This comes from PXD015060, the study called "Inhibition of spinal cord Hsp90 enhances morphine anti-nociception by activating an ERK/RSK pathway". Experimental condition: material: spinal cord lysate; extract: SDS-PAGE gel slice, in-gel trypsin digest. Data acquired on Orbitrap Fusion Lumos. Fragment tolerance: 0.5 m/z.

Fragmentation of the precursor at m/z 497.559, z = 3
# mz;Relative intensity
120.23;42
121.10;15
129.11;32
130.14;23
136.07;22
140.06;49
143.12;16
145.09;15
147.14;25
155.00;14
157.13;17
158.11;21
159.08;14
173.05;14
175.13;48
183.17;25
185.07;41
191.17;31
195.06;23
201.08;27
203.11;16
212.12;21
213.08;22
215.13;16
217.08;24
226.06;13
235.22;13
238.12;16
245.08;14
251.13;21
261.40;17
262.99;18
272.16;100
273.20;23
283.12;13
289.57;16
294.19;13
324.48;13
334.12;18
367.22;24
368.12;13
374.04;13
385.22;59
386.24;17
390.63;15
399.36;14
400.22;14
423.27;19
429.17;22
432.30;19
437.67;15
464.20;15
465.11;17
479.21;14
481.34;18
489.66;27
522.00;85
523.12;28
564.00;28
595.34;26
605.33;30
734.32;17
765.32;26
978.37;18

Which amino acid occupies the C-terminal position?
Residue: arginine (R).

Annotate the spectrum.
[(120.23, "imm(F)"), (157.13, "y1-H2O"), (175.13, "y1"), (203.11, "a2"), (213.08, "b2-H2O"), (272.16, "y2"), (367.22, "y3-H2O"), (385.22, "y3"), (386.24, "y3+i"), (464.20, "y7^2"), (522.00, "y8^2"), (595.34, "y9^2")]

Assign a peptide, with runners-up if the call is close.
ETAFDEEM(ox)HLPR (confidence 99%)